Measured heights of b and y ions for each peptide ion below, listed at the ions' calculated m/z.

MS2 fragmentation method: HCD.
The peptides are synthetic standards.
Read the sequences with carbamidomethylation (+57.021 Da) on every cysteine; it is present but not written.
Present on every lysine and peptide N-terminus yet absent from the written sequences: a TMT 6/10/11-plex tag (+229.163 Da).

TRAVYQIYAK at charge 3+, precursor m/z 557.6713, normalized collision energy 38
[
(244.163 8) = b2 2+
(279.682 4) = b3 2+
(305.692 2) = y3 2+
(329.216 5) = b4 2+
(331.218 1) = b1
(376.276 43) = y1
(410.748 12) = b5 2+
(447.313 72) = y2
(474.777 100) = b6 2+
(531.319 33) = b7 2+
(610.376 86) = y3
(612.851 21) = b8 2+
(648.369 10) = b9 2+
(670.898 3) = y9 2+
(723.460 25) = y4
(820.488 9) = b5
(851.519 4) = y5
(948.546 19) = b6
(1014.582 2) = y6
(1061.630 7) = b7
(1184.688 1) = y8
(1224.694 2) = b8
(1295.731 2) = b9
]

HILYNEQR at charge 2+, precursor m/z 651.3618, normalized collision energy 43
[
(175.119 56) = y1
(303.178 71) = y2
(367.229 100) = b1
(480.313 64) = b2
(546.263 10) = y4
(593.397 43) = b3
(709.326 14) = y5
(756.461 10) = b4
(822.410 24) = y6
(870.503 11) = b5
(935.495 24) = y7
(999.546 8) = b6
]

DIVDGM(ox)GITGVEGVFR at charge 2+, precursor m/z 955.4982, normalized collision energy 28
[
(175.119 14) = y1
(345.197 28) = b1
(458.281 23) = b2
(478.277 22) = y4
(557.350 24) = b3
(607.320 5) = y5
(672.377 100) = b4
(729.398 7) = b5
(763.410 13) = y7
(864.457 9) = y8
(1034.563 9) = y10
(1046.539 6) = b8
(1147.587 4) = b9
(1238.620 33) = y12
(1353.647 7) = y13
(1452.715 5) = y14
]

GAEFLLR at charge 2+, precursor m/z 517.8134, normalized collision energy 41
[
(175.119 83) = y1
(287.192 7) = b1
(288.203 7) = y2
(358.229 13) = b2
(401.287 4) = y3
(487.271 83) = b3
(548.355 19) = y4
(634.340 100) = b4
(677.398 4) = y5
(747.424 37) = b5
(748.435 13) = y6
]

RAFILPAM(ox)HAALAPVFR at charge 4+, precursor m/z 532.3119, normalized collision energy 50
[
(175.119 91) = y1
(193.639 10) = b1 2+
(302.692 30) = b3 2+
(322.187 18) = y2
(359.234 38) = b4 2+
(415.776 100) = b5 2+
(421.256 4) = y3
(464.303 99) = b6 2+
(499.821 99) = b7 2+
(518.309 34) = y4
(573.339 12) = b8 2+
(589.346 23) = y5
(604.377 18) = b3
(702.430 18) = y6
(717.461 29) = b4
(773.467 33) = y7
(830.545 44) = b5
(835.466 4) = y15 2+
(844.504 20) = y8
(981.563 5) = y9
(998.635 17) = b7
]

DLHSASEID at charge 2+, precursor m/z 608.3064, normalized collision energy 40
[
(134.045 5) = y1
(247.129 11) = y2
(341.690 100) = b4 2+
(345.197 40) = b1
(377.208 41) = b5 2+
(420.724 44) = b6 2+
(458.281 71) = b2
(485.246 20) = b7 2+
(595.340 44) = b3
(682.372 19) = b4
(753.409 11) = b5
(840.441 6) = b6
(969.484 7) = b7
]

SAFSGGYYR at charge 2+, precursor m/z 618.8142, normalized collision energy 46
[
(175.119 100) = y1
(317.202 30) = b1
(338.182 8) = y2
(388.239 38) = b2
(501.246 3) = y3
(535.308 23) = b3
(558.267 3) = y4
(615.289 7) = y5
(622.340 14) = b4
(679.361 22) = b5
(702.321 7) = y6
(736.383 39) = b6
(849.389 4) = y7
(899.446 2) = b7
(920.426 4) = y8
]